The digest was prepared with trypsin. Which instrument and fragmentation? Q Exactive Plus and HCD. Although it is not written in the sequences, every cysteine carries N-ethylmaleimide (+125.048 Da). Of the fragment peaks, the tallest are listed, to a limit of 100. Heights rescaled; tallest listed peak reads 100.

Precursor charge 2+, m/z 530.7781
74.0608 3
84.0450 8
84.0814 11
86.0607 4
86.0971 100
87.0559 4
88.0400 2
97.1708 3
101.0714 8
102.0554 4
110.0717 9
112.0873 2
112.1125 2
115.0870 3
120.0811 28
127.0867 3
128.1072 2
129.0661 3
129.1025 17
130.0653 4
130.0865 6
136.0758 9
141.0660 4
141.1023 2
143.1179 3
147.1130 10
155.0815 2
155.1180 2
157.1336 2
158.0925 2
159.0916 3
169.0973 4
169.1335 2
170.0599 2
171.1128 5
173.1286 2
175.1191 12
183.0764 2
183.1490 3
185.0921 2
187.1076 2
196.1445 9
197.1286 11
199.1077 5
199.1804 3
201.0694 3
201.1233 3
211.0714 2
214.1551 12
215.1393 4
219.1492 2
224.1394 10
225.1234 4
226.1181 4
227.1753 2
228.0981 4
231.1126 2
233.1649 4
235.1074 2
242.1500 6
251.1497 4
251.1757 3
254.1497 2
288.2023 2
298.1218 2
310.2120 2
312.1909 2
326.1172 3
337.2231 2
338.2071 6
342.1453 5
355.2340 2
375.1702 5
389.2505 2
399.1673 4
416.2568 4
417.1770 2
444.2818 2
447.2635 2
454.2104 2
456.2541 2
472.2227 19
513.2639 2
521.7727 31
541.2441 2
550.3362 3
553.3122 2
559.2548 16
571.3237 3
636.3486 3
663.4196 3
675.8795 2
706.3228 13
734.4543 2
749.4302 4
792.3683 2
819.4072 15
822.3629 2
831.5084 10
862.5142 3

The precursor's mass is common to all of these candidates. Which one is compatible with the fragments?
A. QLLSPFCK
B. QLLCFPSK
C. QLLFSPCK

C

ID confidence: secure, 99%
Peak annotations:
84.0450: Imm-Q-NH3
84.0814: Imm-K-NH3
86.0971: Imm-L/I
101.0714: a1
120.0811: Imm-F
129.1025: y1-H2O
130.0865: y1-NH3
147.1130: y1
185.0921: internal SP
199.1804: internal LL-CO
214.1551: a2
224.1394: b2-H2O
225.1234: b2-NH3
227.1753: internal LL
235.1074: internal FS
242.1500: b2
298.1218: internal PC-CO
326.1172: internal PC
337.2231: b3-H2O
338.2071: b3-NH3
355.2340: b3
375.1702: y2
454.2104: y3-H2O
472.2227: y3
521.7727: precursor-H2O++
541.2441: y4-H2O
559.2548: y4
571.3237: b5-H2O
706.3228: y5
819.4072: y6